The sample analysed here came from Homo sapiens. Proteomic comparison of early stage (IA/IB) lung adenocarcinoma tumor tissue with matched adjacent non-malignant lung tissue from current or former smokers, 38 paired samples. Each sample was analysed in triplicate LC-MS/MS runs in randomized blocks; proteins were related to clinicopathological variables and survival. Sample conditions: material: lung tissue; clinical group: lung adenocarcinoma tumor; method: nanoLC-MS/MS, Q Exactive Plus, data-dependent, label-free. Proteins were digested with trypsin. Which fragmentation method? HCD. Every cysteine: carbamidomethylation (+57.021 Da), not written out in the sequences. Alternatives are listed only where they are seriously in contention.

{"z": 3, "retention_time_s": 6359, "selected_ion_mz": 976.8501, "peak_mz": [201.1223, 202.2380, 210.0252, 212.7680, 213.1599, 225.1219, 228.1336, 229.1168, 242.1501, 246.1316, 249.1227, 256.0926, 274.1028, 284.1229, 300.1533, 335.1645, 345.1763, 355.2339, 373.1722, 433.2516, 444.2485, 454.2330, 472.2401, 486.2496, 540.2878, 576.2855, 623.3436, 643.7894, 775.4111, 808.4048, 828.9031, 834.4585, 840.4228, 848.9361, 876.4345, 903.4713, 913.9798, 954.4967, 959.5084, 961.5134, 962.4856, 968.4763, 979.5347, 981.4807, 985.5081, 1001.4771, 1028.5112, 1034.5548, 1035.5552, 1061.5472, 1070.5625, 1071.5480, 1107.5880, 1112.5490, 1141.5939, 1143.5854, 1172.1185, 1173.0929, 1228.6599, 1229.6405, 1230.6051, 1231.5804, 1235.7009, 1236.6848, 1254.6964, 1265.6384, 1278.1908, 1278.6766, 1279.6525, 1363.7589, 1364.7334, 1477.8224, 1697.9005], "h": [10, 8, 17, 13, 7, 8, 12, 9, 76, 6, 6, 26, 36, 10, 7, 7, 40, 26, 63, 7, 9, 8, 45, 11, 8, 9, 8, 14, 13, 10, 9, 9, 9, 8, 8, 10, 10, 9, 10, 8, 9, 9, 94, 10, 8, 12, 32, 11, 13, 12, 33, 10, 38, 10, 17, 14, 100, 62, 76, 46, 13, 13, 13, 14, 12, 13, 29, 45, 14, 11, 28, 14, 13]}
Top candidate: ASDVVLGFAELEGYLQKQPYFGAVIGR at M+1 (prob. 0.80); or ASDVVLGFAELEGYLQ(+0.98)KQPYFGAVIGR (prob. 0.10)
The 1 Da shift has two readings: isotope or deamidation.
Source protein: Galactose mutarotase (GALM, Q96C23)
Protein positions: 52-78
Species: Homo sapiens
Observed mass: 2927.528 Da (M+1 peak)
Fragment annotation for the first candidate: y9 979.5347; y10 +Q 1107.5880; y11 +K 1235.7009; y12 +Q 1363.7589; y18(2+) 1034.5548; y20(2+) +FA 1143.5854; y21(2+) +G 1172.1185; y22(2+) +L 1228.6599; y23(2+) +V 1278.1908; b3 +ASD 274.1028; b4 +V 373.1722; b5 +V 472.2401; y17-17(2+) 961.5134; y19-17(2+) 1061.5472; b3-18 256.0926; b5-18 454.2330; a4 345.1763; a5 444.2485; internal GAV 228.1336; internal LEG 300.1533